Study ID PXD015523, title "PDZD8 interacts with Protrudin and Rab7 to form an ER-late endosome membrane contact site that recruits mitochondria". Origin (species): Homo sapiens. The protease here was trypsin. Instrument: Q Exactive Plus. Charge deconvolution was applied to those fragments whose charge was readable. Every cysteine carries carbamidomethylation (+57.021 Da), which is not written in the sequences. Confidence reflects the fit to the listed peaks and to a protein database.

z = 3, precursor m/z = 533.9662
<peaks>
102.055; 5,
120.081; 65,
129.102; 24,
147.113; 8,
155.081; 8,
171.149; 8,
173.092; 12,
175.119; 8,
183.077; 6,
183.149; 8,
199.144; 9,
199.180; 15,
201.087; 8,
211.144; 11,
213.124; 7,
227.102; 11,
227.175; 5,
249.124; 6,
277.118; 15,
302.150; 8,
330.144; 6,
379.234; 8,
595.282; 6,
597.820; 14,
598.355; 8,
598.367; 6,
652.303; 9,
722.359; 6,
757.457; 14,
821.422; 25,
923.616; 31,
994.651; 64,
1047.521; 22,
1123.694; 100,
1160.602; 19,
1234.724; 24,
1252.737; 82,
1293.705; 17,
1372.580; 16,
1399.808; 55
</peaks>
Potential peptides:
  EAFEEAGVLLLRPR, probable, 90%
Chemical formula: C72H118N20O21 | Calculated mass: 1598.8780 Da | Cleavages seen: 6 of 13 | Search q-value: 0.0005 | Species: Homo sapiens | Neutral mass: 1598.877 Da
Explained peaks:
175.119,y1
923.616,y8
994.651,y9
1123.694,y10
1252.737,y11
1399.808,y12
201.087,b2
1234.724,y11-H2O
183.077,b2-H2O
330.144,b3-H2O
102.055,a1
173.092,a2
199.180,internal-LL-CO
227.175,internal-LL
249.124,internal-FE-CO
277.118,internal-FE
120.081,immonium F